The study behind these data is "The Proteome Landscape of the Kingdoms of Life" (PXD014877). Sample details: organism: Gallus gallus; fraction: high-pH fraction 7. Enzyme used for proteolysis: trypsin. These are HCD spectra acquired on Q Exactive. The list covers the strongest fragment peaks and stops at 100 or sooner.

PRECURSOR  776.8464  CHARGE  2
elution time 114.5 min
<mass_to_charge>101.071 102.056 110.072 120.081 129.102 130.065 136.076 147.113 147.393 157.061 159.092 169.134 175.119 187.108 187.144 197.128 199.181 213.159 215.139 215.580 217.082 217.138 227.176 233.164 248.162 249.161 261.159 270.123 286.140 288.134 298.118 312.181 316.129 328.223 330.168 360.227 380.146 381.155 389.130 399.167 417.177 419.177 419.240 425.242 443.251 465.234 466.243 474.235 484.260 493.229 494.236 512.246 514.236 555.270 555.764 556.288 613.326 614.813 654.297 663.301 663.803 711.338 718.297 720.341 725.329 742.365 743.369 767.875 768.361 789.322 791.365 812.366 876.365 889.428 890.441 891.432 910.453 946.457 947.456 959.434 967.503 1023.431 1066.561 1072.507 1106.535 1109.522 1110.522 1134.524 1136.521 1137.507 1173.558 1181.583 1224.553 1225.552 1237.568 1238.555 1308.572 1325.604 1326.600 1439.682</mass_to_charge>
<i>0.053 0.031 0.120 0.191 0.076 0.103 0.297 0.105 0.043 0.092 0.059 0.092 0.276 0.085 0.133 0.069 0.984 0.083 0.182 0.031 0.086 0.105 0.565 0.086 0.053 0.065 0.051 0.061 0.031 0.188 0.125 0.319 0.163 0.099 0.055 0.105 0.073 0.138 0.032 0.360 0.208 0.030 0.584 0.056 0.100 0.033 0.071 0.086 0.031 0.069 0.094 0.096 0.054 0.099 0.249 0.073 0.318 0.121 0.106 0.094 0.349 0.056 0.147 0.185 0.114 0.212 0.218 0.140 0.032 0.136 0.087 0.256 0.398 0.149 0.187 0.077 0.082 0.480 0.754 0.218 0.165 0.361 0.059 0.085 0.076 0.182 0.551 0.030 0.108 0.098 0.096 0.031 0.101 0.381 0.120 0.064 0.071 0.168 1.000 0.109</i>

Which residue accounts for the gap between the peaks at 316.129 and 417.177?
The match is threonine (T): gap 101.048, residue mass 101.048.

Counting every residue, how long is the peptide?
Peptide length = 13 residues.

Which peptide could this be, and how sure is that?
EWTLFSAGM[Oxidation]SDHR
P(correct): 0.99

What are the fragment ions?
y1 (175.119), y2 (312.181), y4 (514.236), y6 (718.297), y7 (789.322), y8 (876.365), y9 (1023.431), y10 (1136.521), y11 (1237.568), b2 (316.129), b3 (417.177), y6-64 (654.297), y7-64 (725.329), y8-64 (812.366), y9-64 (959.434), b2-18 (298.118), b3-18 (399.167), b4-18 (512.246), a1 (102.056), a2 (288.134), imm(H) (110.072), imm(F) (120.081), imm(W) (159.092)
Likely co-fragmented peptide: ILTDYGFEGHPFR [z=2] - b2 (227.176), b3 (328.223), y3 (419.240), b4 (443.251), y5 (613.326), y6 (742.365), y7 (889.428), y8 (946.457), y9 (1109.522), y10 (1224.553)